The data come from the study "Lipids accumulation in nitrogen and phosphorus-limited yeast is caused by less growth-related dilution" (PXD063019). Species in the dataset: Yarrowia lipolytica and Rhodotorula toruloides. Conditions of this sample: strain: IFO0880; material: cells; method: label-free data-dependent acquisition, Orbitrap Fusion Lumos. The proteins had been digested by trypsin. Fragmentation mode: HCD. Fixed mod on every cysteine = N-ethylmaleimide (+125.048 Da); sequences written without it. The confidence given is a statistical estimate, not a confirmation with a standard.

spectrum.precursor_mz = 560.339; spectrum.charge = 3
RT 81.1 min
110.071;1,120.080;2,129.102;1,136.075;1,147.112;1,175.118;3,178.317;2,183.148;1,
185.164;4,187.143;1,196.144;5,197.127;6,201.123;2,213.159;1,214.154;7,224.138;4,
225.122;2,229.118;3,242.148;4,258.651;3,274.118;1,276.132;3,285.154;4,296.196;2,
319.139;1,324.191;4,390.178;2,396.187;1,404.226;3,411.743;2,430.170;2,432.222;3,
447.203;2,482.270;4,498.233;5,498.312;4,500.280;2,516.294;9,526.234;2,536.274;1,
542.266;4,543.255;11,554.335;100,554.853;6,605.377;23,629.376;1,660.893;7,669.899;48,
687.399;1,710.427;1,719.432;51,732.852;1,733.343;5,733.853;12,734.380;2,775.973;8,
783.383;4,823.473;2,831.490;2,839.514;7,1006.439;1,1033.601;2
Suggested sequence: QLVETIRPILPMIR
Reliability: 0.99
Alternative assignments: none found
Modified residues: none
Formula: C76H135N21O19S
Theoretical neutral mass: 1677.9964 Da
Share of listed intensity explained: 76%
Cleavages seen: 10 of 13
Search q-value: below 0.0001
Precursor neutral mass: 1677.995 Da
Order not fixed by the main ion series: P8-I9, P11-I13
Peaks accounted for: 175.118 [y1] | 516.294 [y4] | 258.651 [y4^2] | 629.376 [y5] | 839.514 [y7] | 498.312 [y8^2] | 554.853 [y9^2] | 605.377 [y10^2] | 669.899 [y11^2] | 719.432 [y12^2] | 775.973 [y13^2] | 242.148 [b2] | 660.893 [y11-H2O^2] | 710.427 [y12-H2O^2] | 224.138 [b2-H2O] | 225.122 [b2-NH3] | 324.191 [b3-NH3] | 411.743 [b7-H2O^2] | 1033.601 [b9-NH3] | 687.399 [b12-H2O^2] | 214.154 [a2] | 554.335 [p-H2O^3] | 185.164 [int(LV-CO)] | 201.123 [int(VE-CO)] | 213.159 [int(LV)] | 229.118 [int(VE)] | 500.280 [int(ETIR)]